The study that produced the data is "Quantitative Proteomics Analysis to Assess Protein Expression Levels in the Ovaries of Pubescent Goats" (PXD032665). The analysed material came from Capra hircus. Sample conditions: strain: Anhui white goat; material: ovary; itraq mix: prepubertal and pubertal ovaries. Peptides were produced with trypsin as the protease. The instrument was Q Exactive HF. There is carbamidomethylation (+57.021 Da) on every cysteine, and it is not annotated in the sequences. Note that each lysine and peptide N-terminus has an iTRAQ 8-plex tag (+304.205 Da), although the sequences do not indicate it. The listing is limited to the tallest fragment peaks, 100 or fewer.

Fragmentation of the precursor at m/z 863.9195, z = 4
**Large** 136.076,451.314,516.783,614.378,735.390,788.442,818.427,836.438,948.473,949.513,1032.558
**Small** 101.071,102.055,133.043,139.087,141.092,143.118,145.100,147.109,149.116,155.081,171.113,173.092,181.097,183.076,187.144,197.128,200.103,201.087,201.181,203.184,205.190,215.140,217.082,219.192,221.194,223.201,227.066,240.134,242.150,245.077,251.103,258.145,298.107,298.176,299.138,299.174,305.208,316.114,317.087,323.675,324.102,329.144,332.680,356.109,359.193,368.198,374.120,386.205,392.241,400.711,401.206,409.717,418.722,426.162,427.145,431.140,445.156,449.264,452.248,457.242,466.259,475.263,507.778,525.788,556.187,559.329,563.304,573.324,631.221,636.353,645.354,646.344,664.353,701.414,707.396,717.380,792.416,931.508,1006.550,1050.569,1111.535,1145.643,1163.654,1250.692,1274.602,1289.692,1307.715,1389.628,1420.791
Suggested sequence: SGNTATLTISGLQAEDEADYYCSSYK, 0.99
Molecular formula: C134[13C]14H230N36[15N]2O54S | Calculated monoisotopic mass: 3451.6551 Da | Mass error: -1.8 ppm | Explained intensity: 65% | Bonds covered: 20 of 25 | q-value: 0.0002 | Neutral mass: 3451.649 Da | Residues whose order the peaks leave open: Q13-A18
Fragment ions: 451.314: y(1) +K; 614.378: y(2) +Y; 701.414: y(3) +S; 788.442: y(4) +S; 948.473: y(5) +C; 1111.535: y(6) +Y; 1274.602: y(7) +Y; 1389.628: y(8) +D; 392.241: b(1) +S; 449.264: b(2) +G; 563.304: b(3) +N; 664.353: b(4) +T; 735.390: b(5) +A; 836.438: b(6) +T; 949.513: b(7) +L; 1050.569: b(8) +T; 1163.654: b(9) +I; 1250.692: b(10) +S; 1307.715: b(11) +G; 1420.791: b(12) +L; 646.344: b(4)-H2O; 717.380: b(5)-H2O; 818.427: b(6)-H2O; 931.508: b(7)-H2O; 1032.558: b(8)-H2O; 1145.643: b(9)-H2O; 1289.692: b(11)-H2O; 707.396: a(5); 143.118: int(GL-CO); 155.081: int(TA-H2O); 171.113: int(GL); 173.092: int(TA); 183.076: int(AE-H2O); 200.103: int(QA); 201.087: int(AE); 217.082: int(ED-CO); 227.066: int(ED-H2O); 240.134: int(ISG-H2O); 242.150: int(LQ); 245.077: int(ED); 251.103: int(SY); 258.145: int(ISG); 316.114: int(AED); 324.102: int(YC); 329.144: int(QAE); 356.109: int(EDE-H2O); 359.193: int(TISG); 374.120: int(EDE); 386.205: int(SGLQ); 431.140: int(DEAD); 445.156: int(AEDE); 101.071: immonium Q; 102.055: immonium E; 133.043: immonium C(cam); 136.076: immonium Y